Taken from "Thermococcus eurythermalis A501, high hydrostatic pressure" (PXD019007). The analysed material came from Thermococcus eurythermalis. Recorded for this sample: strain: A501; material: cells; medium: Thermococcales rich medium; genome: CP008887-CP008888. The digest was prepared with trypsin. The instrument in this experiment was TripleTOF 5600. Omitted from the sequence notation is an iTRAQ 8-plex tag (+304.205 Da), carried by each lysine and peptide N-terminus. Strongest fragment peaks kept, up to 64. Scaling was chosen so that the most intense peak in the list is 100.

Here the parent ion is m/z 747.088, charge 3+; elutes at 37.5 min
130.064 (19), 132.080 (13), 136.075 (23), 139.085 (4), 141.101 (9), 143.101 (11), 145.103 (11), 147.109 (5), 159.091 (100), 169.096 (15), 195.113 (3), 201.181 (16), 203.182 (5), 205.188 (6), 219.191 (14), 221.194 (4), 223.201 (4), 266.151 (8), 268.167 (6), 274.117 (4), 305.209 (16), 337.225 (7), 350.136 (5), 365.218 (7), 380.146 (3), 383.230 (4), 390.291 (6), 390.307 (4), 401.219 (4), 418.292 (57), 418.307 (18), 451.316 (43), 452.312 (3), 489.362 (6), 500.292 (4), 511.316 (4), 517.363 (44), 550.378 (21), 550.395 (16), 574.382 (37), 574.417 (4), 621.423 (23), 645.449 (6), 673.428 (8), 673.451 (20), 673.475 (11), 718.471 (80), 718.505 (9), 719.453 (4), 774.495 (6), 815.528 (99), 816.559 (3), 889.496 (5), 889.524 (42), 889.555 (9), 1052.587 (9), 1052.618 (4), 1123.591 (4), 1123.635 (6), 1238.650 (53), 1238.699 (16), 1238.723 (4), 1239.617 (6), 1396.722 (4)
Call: LVGVTDYADWPPAVK (99%)
Elemental formula: C91[13C]14H163N23[15N]2O28
Calculated monoisotopic mass: 2238.2510 Da
Backbone bonds with an ion: 14 of 14
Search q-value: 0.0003
Protein: Vitamin B12 transporter (TEU_09860, A0A097QVV5)
Protein's organism: Thermococcus eurythermalis
Residues the ladder does not order: none
Fragment annotation: Y immonium (136.075), internal-PA-CO (141.101), W immonium (159.091), internal-PA (169.096), internal-PP (195.113), internal-PPA (266.151), intact tag (305.209), internal-PPAV (365.218), internal-TDY (380.146), b1 (418.292), y1 (451.316), a2 (489.362), b2 (517.363), y2 (550.378), b3 (574.382), y3 (621.423), b4 (673.451), y4 (718.471), b5 (774.495), y5 (815.528), b6 (889.524), b7 (1052.587), b8 (1123.635), b9 (1238.650)